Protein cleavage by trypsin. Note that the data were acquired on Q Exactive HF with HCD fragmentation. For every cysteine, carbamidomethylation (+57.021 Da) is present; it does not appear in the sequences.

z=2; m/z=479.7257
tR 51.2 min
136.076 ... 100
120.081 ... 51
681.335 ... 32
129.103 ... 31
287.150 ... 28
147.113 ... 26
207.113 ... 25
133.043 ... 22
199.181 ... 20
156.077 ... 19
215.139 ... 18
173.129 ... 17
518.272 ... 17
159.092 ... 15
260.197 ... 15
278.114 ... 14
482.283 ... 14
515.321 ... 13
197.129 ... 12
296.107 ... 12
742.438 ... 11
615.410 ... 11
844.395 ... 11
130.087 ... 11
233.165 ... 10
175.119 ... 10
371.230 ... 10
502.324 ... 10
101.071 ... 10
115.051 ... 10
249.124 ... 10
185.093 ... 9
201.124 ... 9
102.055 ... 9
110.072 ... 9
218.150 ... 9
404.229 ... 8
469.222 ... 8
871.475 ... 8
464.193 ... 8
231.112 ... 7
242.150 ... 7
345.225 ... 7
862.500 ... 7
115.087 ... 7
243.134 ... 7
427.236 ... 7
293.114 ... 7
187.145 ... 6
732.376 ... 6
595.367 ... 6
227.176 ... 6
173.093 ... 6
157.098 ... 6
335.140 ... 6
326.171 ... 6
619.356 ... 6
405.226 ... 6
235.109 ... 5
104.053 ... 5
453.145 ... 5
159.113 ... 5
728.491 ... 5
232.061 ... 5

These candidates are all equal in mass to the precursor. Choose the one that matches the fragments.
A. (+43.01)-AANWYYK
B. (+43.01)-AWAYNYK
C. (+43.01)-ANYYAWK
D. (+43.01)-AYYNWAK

(D)

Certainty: 0.85
Peak annotations:
b1+: 115.051
y1-H2O+: 129.103
y1-NH3+: 130.087
imm Y: 136.076
y1+: 147.113
imm W: 159.092
y2-NH3+: 201.124
y2+: 218.150
b2+: 278.114
y3+: 404.229
int. YNW: 464.193
y4+: 518.272
y5+: 681.335
y6+: 844.395